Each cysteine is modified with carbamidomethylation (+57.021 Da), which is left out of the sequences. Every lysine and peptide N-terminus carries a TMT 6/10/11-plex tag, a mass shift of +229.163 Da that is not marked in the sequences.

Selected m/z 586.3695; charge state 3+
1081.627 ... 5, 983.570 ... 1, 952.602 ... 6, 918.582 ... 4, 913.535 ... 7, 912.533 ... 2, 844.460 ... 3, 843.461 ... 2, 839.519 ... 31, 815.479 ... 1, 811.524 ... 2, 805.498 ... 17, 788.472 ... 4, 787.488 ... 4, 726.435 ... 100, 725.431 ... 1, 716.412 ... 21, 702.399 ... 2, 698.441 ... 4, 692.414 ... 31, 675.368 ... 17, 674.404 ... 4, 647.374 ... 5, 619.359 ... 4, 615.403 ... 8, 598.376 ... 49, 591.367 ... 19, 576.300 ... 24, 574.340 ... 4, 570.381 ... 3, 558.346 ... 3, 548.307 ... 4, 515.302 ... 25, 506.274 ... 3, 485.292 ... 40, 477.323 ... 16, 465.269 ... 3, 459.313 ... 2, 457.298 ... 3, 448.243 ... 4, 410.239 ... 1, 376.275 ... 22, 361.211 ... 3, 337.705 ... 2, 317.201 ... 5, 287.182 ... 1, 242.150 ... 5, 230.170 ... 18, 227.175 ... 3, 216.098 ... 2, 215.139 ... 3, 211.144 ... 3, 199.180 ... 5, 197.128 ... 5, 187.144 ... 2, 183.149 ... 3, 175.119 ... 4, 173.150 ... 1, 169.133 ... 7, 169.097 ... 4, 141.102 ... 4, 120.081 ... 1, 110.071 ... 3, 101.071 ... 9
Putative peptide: SPALQILLTNTK (99%)
Calculated mass: 1756.0864 Da
Backbone bonds with an ion: 10 of 11
Protein match: Mevalonate kinase (MVK, Q03426)
Fragment matches: 376.275 -> y1; 477.323 -> y2; 591.367 -> y3; 692.414 -> y4; 805.498 -> y5; 918.582 -> y6; 317.201 -> b1; 485.292 -> b3; 598.376 -> b4; 726.435 -> b5; 839.519 -> b6; 952.602 -> b7; 459.313 -> y2-H2O; 574.340 -> y3-NH3; 287.182 -> y3-H2O^2+; 674.404 -> y4-H2O; 337.705 -> y4-H2O^2+; 787.488 -> y5-H2O; 788.472 -> y5-NH3; 457.298 -> a3; 570.381 -> a4; 698.441 -> a5; 811.524 -> a6; 141.102 -> int. PA-CO; 169.097 -> int. PA; 187.144 -> int. LT-CO; 197.128 -> int. LT-H2O; 199.180 -> int. IL-CO; 215.139 -> int. LT; 216.098 -> int. TN; 227.175 -> int. IL; 242.150 -> int. LQ; 410.239 -> int. PALQ; 101.071 -> immonium Q; 230.170 -> cleaved tag

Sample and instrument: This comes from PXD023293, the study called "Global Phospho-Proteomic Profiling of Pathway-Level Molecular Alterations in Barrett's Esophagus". The material is from Homo sapiens. Experimental condition: material: esophageal biopsy; multiplexed: Barrett's esophagus, paired adjacent normal and non-Barrett's control biopsies. Peptides were generated by digestion with trypsin. For these measurements the instrument was Q Exactive HF-X. These are deconvoluted peaks, so an ion of higher charge, the precursor included, can appear at its 1+ m/z.